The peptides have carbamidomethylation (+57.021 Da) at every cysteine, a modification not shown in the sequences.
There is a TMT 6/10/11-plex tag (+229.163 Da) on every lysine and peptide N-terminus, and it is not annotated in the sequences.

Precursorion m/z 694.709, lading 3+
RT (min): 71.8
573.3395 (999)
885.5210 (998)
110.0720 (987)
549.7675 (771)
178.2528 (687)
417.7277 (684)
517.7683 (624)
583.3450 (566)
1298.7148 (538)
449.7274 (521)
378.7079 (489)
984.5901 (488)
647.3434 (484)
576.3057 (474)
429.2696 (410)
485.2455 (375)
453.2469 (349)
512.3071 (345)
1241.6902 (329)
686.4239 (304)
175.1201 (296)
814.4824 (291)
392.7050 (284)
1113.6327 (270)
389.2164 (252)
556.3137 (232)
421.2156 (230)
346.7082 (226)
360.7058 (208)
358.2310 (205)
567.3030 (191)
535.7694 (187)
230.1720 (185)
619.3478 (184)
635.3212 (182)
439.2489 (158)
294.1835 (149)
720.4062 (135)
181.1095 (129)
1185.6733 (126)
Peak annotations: 110.0720 [imm(H)], 175.1201 [y1], 230.1720 [whole tag], 358.2310 [b1], 392.7050 [b5 2+], 421.2156 [b6 2+], 429.2696 [b2], 449.7274 [b7 2+], 485.2455 [b8 2+], 512.3071 [b3-CH4SO], 549.7675 [b9 2+], 556.3137 [y5-NH3], 573.3395 [y5], 576.3057 [b3], 583.3450 [b4-CH4SO], 619.3478 [a4], 647.3434 [b4], 686.4239 [y6], 720.4062 [b5-CH4SO], 814.4824 [y7], 885.5210 [y8], 984.5901 [y9], 1113.6327 [y10], 1241.6902 [y12], 1298.7148 [y13]
Peptide candidates:
#1 QAM[Oxidation]AHGGAEVAQLPTLSR | 99%
Molecular formula: C85[13C]4H149N26[15N]O28S
Explained intensity: 70%
Bonds covered: 14 of 17
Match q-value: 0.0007

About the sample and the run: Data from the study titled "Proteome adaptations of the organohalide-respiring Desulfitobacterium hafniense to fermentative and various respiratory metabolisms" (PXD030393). The sample under study is from Desulfitobacterium hafniense DCB-2. Sample conditions: strain: DCB-2; material: cells; extract: OFF-Gel peptide fraction; fraction: 10. For digestion, trypsin was used. Spectra were recorded on Orbitrap Fusion Lumos using HCD fragmentation.